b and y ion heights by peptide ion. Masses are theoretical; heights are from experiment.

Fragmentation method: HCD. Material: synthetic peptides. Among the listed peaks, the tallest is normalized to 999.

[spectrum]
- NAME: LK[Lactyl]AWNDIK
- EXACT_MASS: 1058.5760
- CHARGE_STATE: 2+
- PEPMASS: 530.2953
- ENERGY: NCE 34
      m/z rel. int. Annotation
  147.113       230        y1
  260.197       368        y2
  314.207       387        b2
  375.224       107        y3
  385.245       181        b3
  473.753        70     y7^2+
  489.267       174        y4
  571.324        22        b4
  675.346       285        y5
  685.367        11        b5
  746.383       999        y6
  800.394        52        b6
  946.499       311        y7

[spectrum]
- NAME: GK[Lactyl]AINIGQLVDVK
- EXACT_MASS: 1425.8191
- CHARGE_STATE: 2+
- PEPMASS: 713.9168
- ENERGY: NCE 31
      m/z rel. int. Annotation
  147.113       354        y1
  246.181       266        y2
  258.145       898        b2
  329.182       999        b3
  361.208       237        y3
  436.266        13     y8^2+
  442.266        90        b4
  460.277        99        y4
  556.309        56        b5
  573.361       165        y5
  585.348         6    y11^2+
  591.330        16    b11^2+
  669.393        82        b6
  685.406        58    y12^2+
  701.419        46        y6
  726.414        19        b7
  758.441       557        y7
  854.473        19        b8
  871.525       155        y8
  967.557         5        b9
  985.568       375        y9
 1066.625        12       b10
 1098.652       171       y10
 1169.689       233       y11
 1181.652        21       b11

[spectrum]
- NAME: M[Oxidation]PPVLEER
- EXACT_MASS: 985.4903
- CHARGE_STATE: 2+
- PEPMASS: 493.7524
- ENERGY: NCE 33
      m/z rel. int. Annotation
  175.119       251        y1
  245.095        62        b2
  304.162       219        y2
  342.148        10        b3
  371.708       144     y6^2+
  420.235       202     y7^2+
  433.204        79        y3
  441.217        16        b4
  546.288       296        y4
  645.357       193        y5
  742.409       999        y6
  839.462       245        y7

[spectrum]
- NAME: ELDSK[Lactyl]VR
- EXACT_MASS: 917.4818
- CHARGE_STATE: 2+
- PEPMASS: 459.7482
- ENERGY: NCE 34
      m/z rel. int. Annotation
  175.119       408        y1
  243.134        42        b2
  274.187       343        y2
  281.171        27     y4^2+
  338.685         8     y5^2+
  358.161         5        b3
  474.303       267        y3
  561.336       587        y4
  676.362       999        y5
  789.446        45        y6